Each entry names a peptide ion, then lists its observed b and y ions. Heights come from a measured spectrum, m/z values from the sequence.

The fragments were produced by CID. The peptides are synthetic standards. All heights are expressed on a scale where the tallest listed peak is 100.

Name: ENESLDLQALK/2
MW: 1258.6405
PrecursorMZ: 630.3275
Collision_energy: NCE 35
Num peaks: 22
244.093 5 b2
260.197 9 y2
331.234 24 y3
344.205 1 y6²⁺
373.135 5 b3
400.747 1 y7²⁺
444.263 1 y8²⁺
459.293 29 y4
460.167 9 b4
565.806 2 y10²⁺
572.377 28 y5
573.251 13 b5
687.404 100 y6
688.278 35 b6
800.488 26 y7
801.362 13 b7
887.520 38 y8
929.421 3 b8
1000.458 2 b9
1016.562 12 y9
1113.542 7 b10
1130.605 1 y10

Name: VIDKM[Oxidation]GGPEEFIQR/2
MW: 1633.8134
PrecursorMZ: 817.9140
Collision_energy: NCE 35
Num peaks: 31
303.178 6 y2
328.187 5 b3
359.184 1 b7²⁺
407.710 1 b8²⁺
416.262 7 y3
456.282 11 b4
459.738 1 y7²⁺
472.231 1 b9²⁺
488.248 1 y8²⁺
563.330 25 y4
590.277 4 y10²⁺
603.317 13 b5
610.287 1 b11²⁺
654.324 51 y11²⁺
660.339 7 b6
666.829 1 b12²⁺
692.373 19 y5
711.838 53 y12²⁺
717.360 9 b7
768.380 12 y13²⁺
918.468 35 y7
943.455 7 b9
975.489 27 y8
1032.511 100 y9
1072.498 9 b10
1179.546 56 y10
1219.566 6 b11
1307.641 2 y11
1332.650 7 b12
1422.668 5 y12
1460.709 7 b13

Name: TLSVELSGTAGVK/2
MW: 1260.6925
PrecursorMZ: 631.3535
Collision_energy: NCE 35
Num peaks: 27
215.139 18 b2
246.181 2 y2
302.171 6 b3
303.203 12 y3
310.174 1 y7²⁺
374.240 8 y4
401.239 6 b4
431.237 2 y9²⁺
475.287 9 y5
480.772 2 y10²⁺
524.288 18 y11²⁺
530.282 16 b5
532.309 68 y6
580.830 4 y12²⁺
619.341 54 y7
643.366 5 b6
730.398 16 b7
732.425 40 y8
787.420 3 b8
861.468 66 y9
888.467 3 b9
959.504 5 b10
960.536 24 y10
1016.526 2 b11
1047.568 100 y11
1115.594 13 b12
1160.652 1 y12

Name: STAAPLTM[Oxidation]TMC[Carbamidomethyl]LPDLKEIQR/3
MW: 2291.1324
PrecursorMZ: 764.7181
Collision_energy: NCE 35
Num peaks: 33
260.124 33 b3
303.178 14 y2
331.161 80 b4
337.203 2 y5²⁺
393.745 19 y6²⁺
416.262 8 y3
428.214 8 b5
451.259 11 y7²⁺
499.785 63 y8²⁺
541.298 14 b6
545.304 21 y4
556.327 6 y9²⁺
636.342 24 y10²⁺
642.346 14 b7
673.399 28 y5
786.483 11 y6
789.381 8 b8
825.904 27 y13²⁺
874.425 16 b16²⁺
876.428 100 y14²⁺
890.429 2 b9
901.510 5 y7
932.970 23 y15²⁺
938.946 7 b17²⁺
995.488 6 b18²⁺
998.563 17 y8
1017.015 66 y17²⁺
1021.469 7 b10
1103.057 5 y19²⁺
1111.647 2 y9
1181.500 6 b11
1271.678 2 y10
1294.584 8 b12

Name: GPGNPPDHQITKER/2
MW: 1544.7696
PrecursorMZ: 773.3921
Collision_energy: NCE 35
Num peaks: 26
304.162 2 y2
326.146 5 b4
423.199 2 b5
432.257 2 y3
456.257 2 y7²⁺
513.770 1 y8²⁺
533.304 4 y4
557.767 1 b11²⁺
562.296 3 y9²⁺
610.823 100 y10²⁺
635.278 15 b7
646.388 4 y5
667.844 17 y11²⁺
696.355 39 y12²⁺
744.881 6 y13²⁺
900.396 1 b9
911.506 44 y7
1013.480 3 b10
1026.533 2 y8
1114.528 1 b11
1123.585 12 y9
1220.638 27 y10
1242.623 1 b12
1334.681 2 y11
1371.665 2 b13
1391.703 2 y12